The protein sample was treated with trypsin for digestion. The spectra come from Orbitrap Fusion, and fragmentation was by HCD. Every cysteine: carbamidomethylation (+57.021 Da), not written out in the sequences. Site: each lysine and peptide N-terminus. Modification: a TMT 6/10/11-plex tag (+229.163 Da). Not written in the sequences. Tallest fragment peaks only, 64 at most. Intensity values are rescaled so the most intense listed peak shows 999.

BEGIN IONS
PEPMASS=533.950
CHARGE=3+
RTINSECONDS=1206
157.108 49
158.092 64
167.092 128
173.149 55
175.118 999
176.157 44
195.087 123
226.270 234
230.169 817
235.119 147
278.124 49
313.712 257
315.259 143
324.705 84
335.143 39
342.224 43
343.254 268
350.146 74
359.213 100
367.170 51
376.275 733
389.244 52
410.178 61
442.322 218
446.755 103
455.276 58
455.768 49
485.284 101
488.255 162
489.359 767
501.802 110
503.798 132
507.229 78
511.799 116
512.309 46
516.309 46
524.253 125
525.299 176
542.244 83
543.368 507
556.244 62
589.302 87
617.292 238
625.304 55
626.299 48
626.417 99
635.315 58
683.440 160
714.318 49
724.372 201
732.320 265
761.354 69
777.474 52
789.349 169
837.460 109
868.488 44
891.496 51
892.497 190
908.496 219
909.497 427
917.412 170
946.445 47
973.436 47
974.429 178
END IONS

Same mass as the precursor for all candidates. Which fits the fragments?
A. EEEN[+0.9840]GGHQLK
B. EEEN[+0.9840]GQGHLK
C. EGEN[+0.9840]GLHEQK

The peptide is EEEN[+0.9840]GQGHLK (B). Match counts for b and y ions: 8 for A, 14 for B and 2 for C.

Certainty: 99%
Ions assigned:
whole tag 230.17
y3++ 313.71
y4++ 342.22
b1 359.21
y1 376.28
b2 488.26
y2 489.36
b8++ 556.24
a3 589.30
b3 617.29
y3 626.42
y4 683.44
b4-H2O 714.32
b4 732.32
a5 761.35
b5 789.35
b6 917.41
b7 974.43